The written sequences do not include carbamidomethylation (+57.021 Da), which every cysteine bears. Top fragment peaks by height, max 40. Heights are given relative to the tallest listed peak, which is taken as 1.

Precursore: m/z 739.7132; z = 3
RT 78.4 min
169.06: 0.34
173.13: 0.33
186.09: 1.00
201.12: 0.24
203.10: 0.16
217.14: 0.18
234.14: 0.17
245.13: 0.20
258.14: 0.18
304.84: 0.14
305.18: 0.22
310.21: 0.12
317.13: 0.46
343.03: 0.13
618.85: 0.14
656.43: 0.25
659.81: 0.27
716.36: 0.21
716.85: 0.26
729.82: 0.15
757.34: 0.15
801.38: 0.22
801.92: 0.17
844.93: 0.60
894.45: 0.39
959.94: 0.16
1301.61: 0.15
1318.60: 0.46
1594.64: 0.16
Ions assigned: 169.06 = b(2)-NH3+ | 186.09 = b(2)+ | 217.14 = internal-ML-CO | 234.14 = y(2)+ | 245.13 = internal-ML | 258.14 = internal-SGL | 305.18 = y(3)+ | 317.13 = b(3)+ | 659.81 = y(12)++ | 716.36 = y(13)++ | 716.85 = y(13)++ iso1 | 844.93 = y(16)++ | 894.45 = y(17)++ | 1301.61 = y(12)-NH3+ | 1318.60 = y(12)+
Proposed sequence: GQMLVSGLIGNEDNEQKVASK - very likely, 90%
Modified residues: none | Mass error: +3.2 ppm | Share of listed intensity explained: 67% | Protein match: Sporulation protein (BATR1942_10985, A0ABM5LZ49) | Protein positions: 221-241 | Measured neutral mass: 2216.118 Da

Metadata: The sample was taken from Bacillus atrophaeus ATCC 9372. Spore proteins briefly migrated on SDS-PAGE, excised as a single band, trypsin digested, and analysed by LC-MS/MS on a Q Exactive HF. Sample conditions: strain: ATCC 9372; material: spores; extract: SDS-PAGE single band, trypsin digest. Proteolysis was carried out with trypsin. Instrument | Q Exactive HF.